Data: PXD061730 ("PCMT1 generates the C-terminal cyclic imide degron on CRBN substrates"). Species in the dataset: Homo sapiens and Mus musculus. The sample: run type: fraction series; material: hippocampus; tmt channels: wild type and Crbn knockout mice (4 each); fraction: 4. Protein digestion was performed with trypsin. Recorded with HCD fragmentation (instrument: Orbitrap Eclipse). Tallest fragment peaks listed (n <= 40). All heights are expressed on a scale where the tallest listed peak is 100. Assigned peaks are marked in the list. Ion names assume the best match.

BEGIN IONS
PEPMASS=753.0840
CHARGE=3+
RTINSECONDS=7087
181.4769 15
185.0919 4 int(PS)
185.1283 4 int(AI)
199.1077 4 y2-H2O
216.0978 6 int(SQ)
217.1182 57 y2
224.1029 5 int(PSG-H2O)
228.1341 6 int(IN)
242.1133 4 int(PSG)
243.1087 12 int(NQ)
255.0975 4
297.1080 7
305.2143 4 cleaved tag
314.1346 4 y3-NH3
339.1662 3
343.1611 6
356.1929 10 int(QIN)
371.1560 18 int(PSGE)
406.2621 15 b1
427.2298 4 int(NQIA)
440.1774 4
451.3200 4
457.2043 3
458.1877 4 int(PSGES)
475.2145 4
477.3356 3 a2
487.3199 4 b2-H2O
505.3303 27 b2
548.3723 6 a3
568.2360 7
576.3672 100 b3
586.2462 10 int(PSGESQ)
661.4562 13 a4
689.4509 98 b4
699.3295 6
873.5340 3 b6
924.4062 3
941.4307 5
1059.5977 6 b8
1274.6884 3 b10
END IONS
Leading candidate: (tmtpro)-TVAIPSGESQINQIALNPT
Certainty: 0.90
Competing matches: n/a
Chemical formula: C92[13C]7H166N24[15N]2O33
Calculated monoisotopic mass: 2256.2286 Da
Precursor mass error: +0.7 ppm
Intensity explained: 86%
Species: Mus musculus
Neutral mass: 2256.230 Da
Residues the ladder does not order: P5-S6, G7-E8, S9-Q10, I11-N17, P18-T19